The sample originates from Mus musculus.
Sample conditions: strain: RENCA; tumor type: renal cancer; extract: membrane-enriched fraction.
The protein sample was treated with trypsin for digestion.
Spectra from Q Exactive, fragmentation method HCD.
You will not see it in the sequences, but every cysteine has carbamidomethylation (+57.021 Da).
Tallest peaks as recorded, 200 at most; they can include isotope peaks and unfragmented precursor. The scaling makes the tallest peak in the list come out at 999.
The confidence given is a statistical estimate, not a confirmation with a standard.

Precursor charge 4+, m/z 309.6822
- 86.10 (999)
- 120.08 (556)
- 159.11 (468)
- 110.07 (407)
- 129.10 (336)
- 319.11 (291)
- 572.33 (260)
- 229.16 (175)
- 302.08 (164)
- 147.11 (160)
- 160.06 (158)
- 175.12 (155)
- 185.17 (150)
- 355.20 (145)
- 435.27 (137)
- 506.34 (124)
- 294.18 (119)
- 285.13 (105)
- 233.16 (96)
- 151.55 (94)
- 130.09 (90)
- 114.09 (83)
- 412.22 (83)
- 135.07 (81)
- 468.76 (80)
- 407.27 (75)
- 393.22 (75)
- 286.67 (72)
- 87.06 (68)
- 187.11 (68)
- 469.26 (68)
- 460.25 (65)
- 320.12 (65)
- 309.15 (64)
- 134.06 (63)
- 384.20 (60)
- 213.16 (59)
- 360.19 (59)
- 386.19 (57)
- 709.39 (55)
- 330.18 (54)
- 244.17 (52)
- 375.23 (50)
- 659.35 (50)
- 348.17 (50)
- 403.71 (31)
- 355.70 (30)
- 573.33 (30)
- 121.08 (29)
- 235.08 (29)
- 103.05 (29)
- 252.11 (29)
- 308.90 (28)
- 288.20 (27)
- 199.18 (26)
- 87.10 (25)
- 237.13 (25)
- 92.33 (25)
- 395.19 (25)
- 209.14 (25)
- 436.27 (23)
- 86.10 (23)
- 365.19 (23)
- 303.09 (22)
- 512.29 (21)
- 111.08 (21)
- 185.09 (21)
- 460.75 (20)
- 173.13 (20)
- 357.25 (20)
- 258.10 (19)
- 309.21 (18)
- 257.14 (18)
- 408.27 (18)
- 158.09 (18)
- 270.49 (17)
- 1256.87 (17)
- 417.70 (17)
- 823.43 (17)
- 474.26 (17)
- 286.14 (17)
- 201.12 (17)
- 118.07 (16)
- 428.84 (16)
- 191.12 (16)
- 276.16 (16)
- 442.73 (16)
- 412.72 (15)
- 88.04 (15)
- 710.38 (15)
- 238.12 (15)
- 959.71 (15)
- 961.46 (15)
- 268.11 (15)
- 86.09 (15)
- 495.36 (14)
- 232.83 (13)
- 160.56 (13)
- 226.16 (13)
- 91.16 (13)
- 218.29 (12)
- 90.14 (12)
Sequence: LSVLNHHFIR
Probability correct: 0.99
Modified residues: none; Elemental formula: C57H90N18O13; Calculated mass: 1234.6935 Da; Precursor mass error: +5.0 ppm; Intensity explained: 56%; Bonds covered: 8 of 9; Protein: GPI inositol-deacylase (Pgap1, Q3UUQ7); Taxon: Mus musculus; Precursor neutral mass: 1234.700 Da
Peaks accounted for:
immonium L/I 86.10
immonium N 87.06
immonium L/I 13C 87.10
immonium H 110.07
immonium H 13C 111.08
immonium F 120.08
immonium F 13C 121.08
y1-NH3 158.09
SV-CO internal 159.11
a2 173.13
y1 175.12
VL-CO internal 185.17
SV internal 187.11
b2 201.12
VL internal 213.16
y5^3 237.13
NH internal 252.11
HF internal 285.13
HF internal 13C 286.14
y4^2 286.67
y2 288.20
y5^2 355.20
y5^2 13C 355.70
LNH internal 365.19
y6-NH3^2 403.71
y6^2 412.22
y6^2 13C 412.72
y3 435.27
y3 13C 436.27
y7-NH3^2 460.25
y7-NH3^2 13C 460.75
y7^2 468.76
y7^2 13C 469.26
y4 572.33
y4 13C 573.33
y5 709.39
y5 13C 710.38
y6 823.43